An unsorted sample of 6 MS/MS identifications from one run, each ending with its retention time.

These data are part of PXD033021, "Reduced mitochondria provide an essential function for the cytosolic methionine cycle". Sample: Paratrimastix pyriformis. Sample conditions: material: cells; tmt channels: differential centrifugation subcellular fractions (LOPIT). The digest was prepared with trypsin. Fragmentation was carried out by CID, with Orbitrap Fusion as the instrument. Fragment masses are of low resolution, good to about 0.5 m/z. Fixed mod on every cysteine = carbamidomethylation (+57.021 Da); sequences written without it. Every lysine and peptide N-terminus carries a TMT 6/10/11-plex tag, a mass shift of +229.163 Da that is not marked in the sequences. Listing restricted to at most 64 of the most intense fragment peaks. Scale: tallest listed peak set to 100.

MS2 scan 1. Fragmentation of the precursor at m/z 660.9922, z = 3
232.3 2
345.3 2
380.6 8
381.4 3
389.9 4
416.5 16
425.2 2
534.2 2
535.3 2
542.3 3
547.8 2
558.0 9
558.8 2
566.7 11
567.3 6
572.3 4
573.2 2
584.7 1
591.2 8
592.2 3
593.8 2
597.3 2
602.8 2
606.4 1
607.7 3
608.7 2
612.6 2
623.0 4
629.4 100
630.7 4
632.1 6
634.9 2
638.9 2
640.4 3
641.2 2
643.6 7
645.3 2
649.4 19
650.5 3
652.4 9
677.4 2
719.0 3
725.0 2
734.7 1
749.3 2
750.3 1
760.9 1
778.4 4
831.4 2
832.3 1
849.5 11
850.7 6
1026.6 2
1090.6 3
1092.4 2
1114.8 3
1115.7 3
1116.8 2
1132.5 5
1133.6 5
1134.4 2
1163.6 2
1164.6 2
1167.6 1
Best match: AYAAATAPTNTQGPM(+15.99)DR, very strong, 99%
Fragment matches: 591.2 -> y5, 1132.5 -> y10, 566.7 -> y10(2+), 535.3 -> b3, 677.4 -> b5, 778.4 -> b6, 849.5 -> b7, 632.1 -> b11(2+), 416.5 -> b7-H2O(2+), 572.3 -> b10-H2O(2+), 649.4 -> a5, 558.0 -> y10-H2O(2+) or y10-NH3(2+), 592.2 -> y5 M+1, 1133.6 -> y10 M+1
tR = 60.6 min

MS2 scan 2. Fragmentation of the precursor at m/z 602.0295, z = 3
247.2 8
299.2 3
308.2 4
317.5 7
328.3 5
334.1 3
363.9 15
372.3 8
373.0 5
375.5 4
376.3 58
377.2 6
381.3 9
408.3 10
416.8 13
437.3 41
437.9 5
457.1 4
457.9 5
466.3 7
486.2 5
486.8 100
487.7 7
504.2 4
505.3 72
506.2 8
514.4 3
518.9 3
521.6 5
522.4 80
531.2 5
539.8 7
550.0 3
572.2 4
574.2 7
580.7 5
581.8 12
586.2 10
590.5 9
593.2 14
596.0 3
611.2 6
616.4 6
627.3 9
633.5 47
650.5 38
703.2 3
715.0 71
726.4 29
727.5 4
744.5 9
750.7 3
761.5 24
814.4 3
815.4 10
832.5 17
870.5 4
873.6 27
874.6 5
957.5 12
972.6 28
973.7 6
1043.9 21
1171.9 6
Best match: GQVIVFVAQQEK, very strong, 99%
Fragment matches: 376.3 -> y1, 505.3 -> y2, 633.5 -> y3, 761.5 -> y4, 381.3 -> y4(2+), 832.5 -> y5, 416.8 -> y5(2+), 466.3 -> y6(2+), 539.8 -> y7(2+), 514.4 -> b3, 627.3 -> b4, 726.4 -> b5, 363.9 -> b5(2+), 873.6 -> b6, 437.3 -> b6(2+), 972.6 -> b7, 486.8 -> b7(2+), 522.4 -> b8(2+), 586.2 -> b9(2+), 650.5 -> b10(2+), 715.0 -> b11(2+), 616.4 -> y3-NH3, 744.5 -> y4-NH3, 814.4 -> y5-H2O, 815.4 -> y5-NH3, 377.2 -> y1 M+1, 506.2 -> y2 M+1, 727.5 -> b5 M+1, 874.6 -> b6 M+1, 973.7 -> b7 M+1
tR = 107.7 min

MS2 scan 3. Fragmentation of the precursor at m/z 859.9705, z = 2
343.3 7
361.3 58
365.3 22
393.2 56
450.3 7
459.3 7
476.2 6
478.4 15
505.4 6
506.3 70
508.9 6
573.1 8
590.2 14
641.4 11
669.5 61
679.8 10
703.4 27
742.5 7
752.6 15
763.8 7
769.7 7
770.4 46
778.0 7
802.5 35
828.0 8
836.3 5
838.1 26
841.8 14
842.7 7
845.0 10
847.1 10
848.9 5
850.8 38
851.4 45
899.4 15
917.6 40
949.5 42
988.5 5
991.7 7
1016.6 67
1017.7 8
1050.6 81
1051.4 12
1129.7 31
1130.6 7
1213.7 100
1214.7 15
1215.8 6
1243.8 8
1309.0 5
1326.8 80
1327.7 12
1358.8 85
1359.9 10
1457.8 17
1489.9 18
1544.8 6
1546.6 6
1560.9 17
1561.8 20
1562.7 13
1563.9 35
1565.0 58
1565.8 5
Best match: YLYTFVLNDVSR, very strong, 99%
Fragment matches: 361.3 -> y3, 476.2 -> y4, 590.2 -> y5, 703.4 -> y6, 802.5 -> y7, 949.5 -> y8, 1050.6 -> y9, 1213.7 -> y10, 1326.8 -> y11, 393.2 -> b1, 506.3 -> b2, 669.5 -> b3, 770.4 -> b4, 917.6 -> b5, 1016.6 -> b6, 1129.7 -> b7, 1243.8 -> b8, 1358.8 -> b9, 1457.8 -> b10, 1544.8 -> b11, 459.3 -> y4-NH3, 752.6 -> b4-H2O, 899.4 -> b5-H2O, 365.3 -> a1, 478.4 -> a2, 641.4 -> a3, 742.5 -> a4, 988.5 -> a6, 851.4 -> parent-H2O(2+), 1017.7 -> b6 M+1, 1130.6 -> b7 M+1, 1214.7 -> y10 M+1, 1327.7 -> y11 M+1, 1359.9 -> b9 M+1
tR = 138.7 min

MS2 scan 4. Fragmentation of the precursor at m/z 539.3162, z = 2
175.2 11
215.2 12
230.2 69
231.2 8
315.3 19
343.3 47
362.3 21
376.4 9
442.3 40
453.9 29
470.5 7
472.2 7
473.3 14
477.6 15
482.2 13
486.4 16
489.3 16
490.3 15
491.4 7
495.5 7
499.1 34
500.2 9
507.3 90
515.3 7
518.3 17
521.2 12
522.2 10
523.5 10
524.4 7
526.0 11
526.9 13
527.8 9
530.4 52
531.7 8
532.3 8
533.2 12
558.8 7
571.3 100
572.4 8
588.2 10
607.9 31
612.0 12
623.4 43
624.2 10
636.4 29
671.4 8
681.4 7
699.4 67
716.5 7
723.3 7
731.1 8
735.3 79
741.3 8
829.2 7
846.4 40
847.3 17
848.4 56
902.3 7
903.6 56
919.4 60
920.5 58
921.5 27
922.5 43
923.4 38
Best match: LVEQFGR, very strong, 99%
Fragment matches: 175.2 -> y1, 507.3 -> y4, 636.4 -> y5, 735.3 -> y6, 343.3 -> b1, 442.3 -> b2, 571.3 -> b3, 699.4 -> b4, 846.4 -> b5, 903.6 -> b6, 215.2 -> y2-NH3, 362.3 -> y3-NH3, 489.3 -> y4-H2O, 681.4 -> b4-H2O, 315.3 -> a1, 671.4 -> a4, 530.4 -> parent-H2O(2+), 572.4 -> b3 M+1, 847.3 -> b5 M+1
tR = 79.5 min

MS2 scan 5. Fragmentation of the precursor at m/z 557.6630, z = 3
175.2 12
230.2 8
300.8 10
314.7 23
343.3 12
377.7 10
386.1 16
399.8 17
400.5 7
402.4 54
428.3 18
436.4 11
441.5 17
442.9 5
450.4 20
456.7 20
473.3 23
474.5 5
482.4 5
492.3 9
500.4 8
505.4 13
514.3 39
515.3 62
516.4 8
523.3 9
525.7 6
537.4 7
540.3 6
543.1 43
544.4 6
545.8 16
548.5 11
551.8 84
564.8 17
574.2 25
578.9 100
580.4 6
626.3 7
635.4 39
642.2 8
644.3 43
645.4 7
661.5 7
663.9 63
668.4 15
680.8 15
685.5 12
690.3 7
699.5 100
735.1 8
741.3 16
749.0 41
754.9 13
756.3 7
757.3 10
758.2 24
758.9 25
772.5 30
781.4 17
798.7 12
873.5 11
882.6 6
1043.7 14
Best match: RLEGLTQELGAVR, very strong, 99%
Fragment matches: 175.2 -> y1, 402.4 -> y4, 515.3 -> y5, 644.3 -> y6, 772.5 -> y7, 873.5 -> y8, 1043.7 -> y10, 386.1 -> b1, 314.7 -> b3(2+), 685.5 -> b4, 343.3 -> b4(2+), 798.7 -> b5, 399.8 -> b5(2+), 450.4 -> b6(2+), 514.3 -> b7(2+), 578.9 -> b8(2+), 635.4 -> b9(2+), 663.9 -> b10(2+), 699.5 -> b11(2+), 749.0 -> b12(2+), 482.4 -> b2-NH3, 668.4 -> b4-NH3, 781.4 -> b5-NH3, 882.6 -> b6-NH3, 441.5 -> b6-H2O(2+), 505.4 -> b7-H2O(2+), 690.3 -> b11-H2O(2+), 551.8 -> parent-H2O(3+), 516.4 -> y5 M+1, 645.4 -> y6 M+1
tR = 89.2 min

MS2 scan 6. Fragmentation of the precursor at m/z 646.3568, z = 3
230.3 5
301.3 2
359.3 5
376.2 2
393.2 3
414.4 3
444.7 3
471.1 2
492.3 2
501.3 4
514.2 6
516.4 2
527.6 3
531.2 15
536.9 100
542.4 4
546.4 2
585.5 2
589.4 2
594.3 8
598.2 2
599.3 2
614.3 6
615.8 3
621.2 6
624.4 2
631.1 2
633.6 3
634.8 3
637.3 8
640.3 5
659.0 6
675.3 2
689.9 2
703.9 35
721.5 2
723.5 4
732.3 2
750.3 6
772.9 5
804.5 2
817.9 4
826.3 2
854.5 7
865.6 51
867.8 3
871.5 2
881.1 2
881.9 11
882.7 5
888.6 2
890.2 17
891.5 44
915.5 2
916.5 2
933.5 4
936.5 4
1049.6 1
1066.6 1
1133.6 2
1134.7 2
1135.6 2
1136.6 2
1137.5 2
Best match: YVEEDAIKPMQR, very strong, 99%
Fragment matches: 531.2 -> y4, 888.6 -> y5, 501.3 -> y6(2+), 536.9 -> y7(2+), 594.3 -> y8(2+), 659.0 -> y9(2+), 723.5 -> y10(2+), 772.9 -> y11(2+), 393.2 -> b1, 492.3 -> b2, 621.2 -> b3, 750.3 -> b4, 865.6 -> b5, 936.5 -> b6, 703.9 -> b8(2+), 817.9 -> b10(2+), 881.9 -> b11(2+), 514.2 -> y4-NH3
tR = 79.3 min